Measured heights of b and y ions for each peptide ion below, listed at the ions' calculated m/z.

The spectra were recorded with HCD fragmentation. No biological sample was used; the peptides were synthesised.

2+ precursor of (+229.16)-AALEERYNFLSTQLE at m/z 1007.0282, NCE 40
148.06 0.37 y(1), 261.14 0.20 y(2)
301.21 1.00 b(1), 372.24 0.86 b(2)
389.20 0.05 y(3), 485.33 0.71 b(3)
531.79 0.03 b(7)^2, 588.81 0.29 b(8)^2
614.37 0.84 b(4), 662.35 0.43 b(9)^2
718.89 0.32 b(10)^2, 743.41 0.43 b(5)
762.41 0.34 b(11)^2, 812.93 0.19 b(12)^2
876.96 0.19 b(13)^2, 899.51 0.06 b(6)
1176.62 0.07 b(8), 1270.64 0.10 y(10)
1323.69 0.06 b(9), 1399.69 0.10 y(11)
1436.77 0.03 b(10)

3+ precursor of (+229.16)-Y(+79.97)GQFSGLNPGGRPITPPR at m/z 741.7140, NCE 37
175.12 0.47 y(1), 272.17 0.08 y(2)
340.71 0.07 y(6)^2, 369.22 0.61 y(3)
418.76 0.05 y(7)^2, 447.27 0.04 y(8)^2
470.27 0.16 y(4), 473.20 0.18 b(1)
524.31 0.72 y(10)^2, 530.22 0.12 b(2)
581.33 0.22 y(11)^2, 583.36 0.04 y(5)
637.87 0.08 y(12)^2, 658.28 0.44 b(3)
666.38 0.21 y(13)^2, 680.41 1.00 y(6)
709.90 0.31 y(14)^2, 772.37 0.33 b(12)^2
783.43 0.21 y(15)^2, 805.35 0.19 b(4)
847.46 0.07 y(16)^2, 875.97 0.32 y(17)^2
892.38 0.09 b(5), 927.96 0.06 b(15)^2
949.40 0.42 b(6), 976.49 0.07 b(16)^2
1025.01 0.18 b(17)^2, 1047.61 0.09 y(10)
1062.49 0.23 b(7), 1176.53 0.37 b(8)

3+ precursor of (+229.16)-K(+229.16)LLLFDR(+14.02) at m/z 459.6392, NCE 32
189.13 1.00 y(1), 294.22 0.22 b(1)^2
304.16 0.02 y(2), 350.76 0.21 b(2)^2
407.30 0.37 b(3)^2, 451.23 0.10 y(3)
463.84 0.31 b(4)^2, 537.38 0.15 b(5)^2
564.31 0.14 y(4), 587.43 0.01 b(1)
594.89 0.97 b(6)^2, 677.40 0.09 y(5)
790.48 0.08 y(6)

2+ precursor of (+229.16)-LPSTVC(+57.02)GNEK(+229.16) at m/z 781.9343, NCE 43
343.25 1.00 b(1), 376.28 0.51 y(1)
440.31 0.03 b(2), 505.32 0.21 y(2)
527.34 0.09 b(3), 619.36 0.14 y(3)
628.39 0.14 b(4), 676.38 0.33 y(4)
727.46 0.05 b(5), 836.41 0.39 y(5)
887.49 0.02 b(6), 935.48 0.09 y(6)
944.51 0.02 b(7), 1036.53 0.06 y(7)
1123.56 0.08 y(8), 1187.59 0.02 b(9)
1220.61 0.25 y(9)

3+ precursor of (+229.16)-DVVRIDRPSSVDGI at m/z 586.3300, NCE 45
132.10 0.52 y(1), 189.12 0.42 y(2)
304.15 0.04 y(3), 345.20 0.96 b(1)
350.22 0.38 b(4)^2, 406.76 0.03 b(5)^2
444.27 0.81 b(2), 464.28 1.00 b(6)^2
542.33 0.16 b(7)^2, 543.33 0.39 b(3)
590.85 0.04 b(8)^2, 634.37 0.15 b(9)^2
674.34 0.03 y(7), 677.89 0.04 b(10)^2
706.90 0.19 y(13)^2, 727.42 0.05 b(11)^2
784.93 0.05 b(12)^2, 830.44 0.11 y(8)
927.55 0.07 b(6), 945.46 0.08 y(9)
1058.55 0.06 y(10)